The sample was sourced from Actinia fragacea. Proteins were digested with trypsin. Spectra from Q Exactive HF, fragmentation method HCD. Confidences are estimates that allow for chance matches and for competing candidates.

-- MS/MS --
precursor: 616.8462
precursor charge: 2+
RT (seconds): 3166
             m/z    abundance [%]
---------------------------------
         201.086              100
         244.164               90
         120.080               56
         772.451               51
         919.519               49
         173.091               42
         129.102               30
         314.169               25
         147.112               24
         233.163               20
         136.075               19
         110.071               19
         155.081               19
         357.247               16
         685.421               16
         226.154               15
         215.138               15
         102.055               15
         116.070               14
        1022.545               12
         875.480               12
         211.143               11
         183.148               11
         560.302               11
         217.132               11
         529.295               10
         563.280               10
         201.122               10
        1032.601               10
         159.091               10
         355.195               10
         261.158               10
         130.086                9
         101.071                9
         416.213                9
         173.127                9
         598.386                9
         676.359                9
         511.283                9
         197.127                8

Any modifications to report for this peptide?
Negative.

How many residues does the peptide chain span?
Peptide length = 12 residues.

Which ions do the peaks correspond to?
ion	m/z
b(2)	201.09
y(2)	244.16
imm(F)	120.08
y(8)	772.45
y(9)	919.52
a(2)	173.09
y(1)-H2O	129.10
b(3)	314.17
y(1)	147.11
int. IF-CO	233.16
y(3)	357.25
y(7)	685.42
y(2)-H2O	226.15
imm(E)	102.06
int. LP	211.14
int. LP-CO	183.15
y(10)	1032.60
int. IF	261.16
y(1)-NH3	130.09
y(6)	598.39

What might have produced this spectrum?
AEIFSSGALLPK [99%]

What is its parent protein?
Heterogeneous nuclear ribonucleoprotein R-like (LOC116302305, A0A6P8IKW7, Actinia tenebrosa), residues 30 to 41.

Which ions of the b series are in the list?
b2 and b3.

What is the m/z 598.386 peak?
You are looking at y(6) at m/z 598.386, which corresponds to the last 6 residues (GALLPK), charge 1+.

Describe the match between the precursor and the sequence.
The mass error is -2.7 ppm, as the calculated m/z is 616.8479.